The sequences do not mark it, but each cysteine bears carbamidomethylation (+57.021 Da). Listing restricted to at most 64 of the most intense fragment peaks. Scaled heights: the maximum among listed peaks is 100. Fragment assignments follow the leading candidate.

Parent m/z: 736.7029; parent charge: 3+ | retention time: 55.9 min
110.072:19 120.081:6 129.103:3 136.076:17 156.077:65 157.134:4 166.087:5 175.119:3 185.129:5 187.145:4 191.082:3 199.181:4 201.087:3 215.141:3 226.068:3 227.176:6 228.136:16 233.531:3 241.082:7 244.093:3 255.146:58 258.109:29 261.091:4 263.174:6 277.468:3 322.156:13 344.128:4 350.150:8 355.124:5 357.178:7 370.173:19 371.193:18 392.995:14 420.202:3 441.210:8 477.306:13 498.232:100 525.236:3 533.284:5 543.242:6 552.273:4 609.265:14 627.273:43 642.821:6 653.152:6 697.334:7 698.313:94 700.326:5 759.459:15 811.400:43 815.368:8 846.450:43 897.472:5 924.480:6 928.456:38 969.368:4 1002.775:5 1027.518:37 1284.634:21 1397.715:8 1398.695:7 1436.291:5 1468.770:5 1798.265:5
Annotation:
156.077 y1
255.146 y2
370.173 y3
441.210 y4
498.232 y5
627.273 y6
698.313 y7
811.400 y8
924.480 y9
815.368 b8
928.456 b9
1027.518 b10
1284.634 b12
642.821 b12^2
1397.715 b13
609.265 y6-18
157.134 int(IA-28)
185.129 int(IA)
199.181 int(LI-28)
201.087 int(AQ(deam))
227.176 int(LI)
228.136 int(VQ)
244.093 int(GAD)
258.109 int(QE)
357.178 int(VQE)
371.193 int(QEL)
110.072 Imm-H
136.076 Imm-Y
Interpretation: AAYSGHLDIVQELIAQ(deam)GADVH
Certainty: 0.99
Alternative assignments: none close
Modified residues: deamidation on Q16
Chemical formula: C97H150N26O33
Calculated monoisotopic mass: 2207.0859 Da
Explained intensity: 74%
Source protein: Ankyrin repeat domain-containing protein 49 (ANKRD49, Q8WVL7)
Location: 115-135
Order not shown by the fragments: A1-D8, Q11-E12

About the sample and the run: This sample is of Homo sapiens origin. Fragment ions were generated by HCD.